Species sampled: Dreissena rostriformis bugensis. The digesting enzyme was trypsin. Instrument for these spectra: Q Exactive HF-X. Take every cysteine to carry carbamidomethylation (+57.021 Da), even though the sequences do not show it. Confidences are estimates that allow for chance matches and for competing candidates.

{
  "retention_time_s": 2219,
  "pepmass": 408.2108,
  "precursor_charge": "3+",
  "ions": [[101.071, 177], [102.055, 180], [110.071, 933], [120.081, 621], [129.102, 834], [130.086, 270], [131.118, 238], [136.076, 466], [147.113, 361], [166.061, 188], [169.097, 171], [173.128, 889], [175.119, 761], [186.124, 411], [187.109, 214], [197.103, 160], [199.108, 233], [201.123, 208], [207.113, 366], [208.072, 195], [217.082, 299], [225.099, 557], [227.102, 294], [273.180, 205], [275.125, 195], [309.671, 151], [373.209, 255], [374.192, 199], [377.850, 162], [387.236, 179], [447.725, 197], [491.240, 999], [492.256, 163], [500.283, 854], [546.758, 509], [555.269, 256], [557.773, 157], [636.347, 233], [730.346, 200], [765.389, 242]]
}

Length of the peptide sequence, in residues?
The peptide is 10 residues long.

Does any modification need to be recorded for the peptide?
None.

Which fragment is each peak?
175.119 [y1 +R] | 309.671 [y5^2+] | 374.192 [y6^2+ +E] | 447.725 [y7^2+ +F] | 491.240 [y8^2+ +S] | 555.269 [y9^2+ +Q] | 730.346 [y6-NH3] | 546.758 [y9-NH3^2+] | 101.071 [Q immonium] | 102.055 [E immonium] | 120.081 [F immonium]

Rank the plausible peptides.
LQSFEETGRR (prob. 99%)

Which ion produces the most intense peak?
Identity of m/z 491.240: y8^2+ - the last 8 residues (SFEETGRR), charge 2+.